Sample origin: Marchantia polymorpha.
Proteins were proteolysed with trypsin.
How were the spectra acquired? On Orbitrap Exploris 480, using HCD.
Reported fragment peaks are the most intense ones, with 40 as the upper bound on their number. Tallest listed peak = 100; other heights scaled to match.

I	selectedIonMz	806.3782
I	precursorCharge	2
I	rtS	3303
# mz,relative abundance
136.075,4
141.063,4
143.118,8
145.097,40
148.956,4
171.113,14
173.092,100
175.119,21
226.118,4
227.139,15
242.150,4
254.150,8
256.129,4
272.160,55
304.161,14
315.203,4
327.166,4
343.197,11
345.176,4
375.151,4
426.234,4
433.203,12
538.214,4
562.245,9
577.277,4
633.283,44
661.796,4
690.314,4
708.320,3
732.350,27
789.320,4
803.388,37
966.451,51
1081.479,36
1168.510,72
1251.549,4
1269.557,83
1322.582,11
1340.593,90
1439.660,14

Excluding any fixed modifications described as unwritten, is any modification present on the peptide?
No.

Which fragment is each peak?
175.119 is y(1)+; 304.161 is y(2)+; 433.203 is y(3)+; 562.245 is y(4)+; 633.283 is y(5)+; 732.350 is y(6)+; 803.388 is y(7)+; 966.451 is y(8)+; 1081.479 is y(9)+; 1168.510 is y(10)+; 1269.557 is y(11)+; 1340.593 is y(12)+; 1439.660 is y(13)+; 173.092 is b(2)+; 272.160 is b(3)+; 343.197 is b(4)+; 1251.549 is y(11)-H2O+; 1322.582 is y(12)-H2O+; 661.796 is y(12)-H2O++; 254.150 is b(3)-H2O+; 426.234 is b(5)-H2O+; 145.097 is a(2)+; 315.203 is a(4)+; 143.118 is AV-CO internal; 171.113 is AV internal; 242.150 is AVA internal; 375.151 is ATSD internal; 136.075 is immonium Y

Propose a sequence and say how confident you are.
TAVATSDYAVAEEER 0.99

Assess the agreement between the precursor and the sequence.
Theoretical m/z 806.3785; mass error -0.3 ppm.

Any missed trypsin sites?
None present.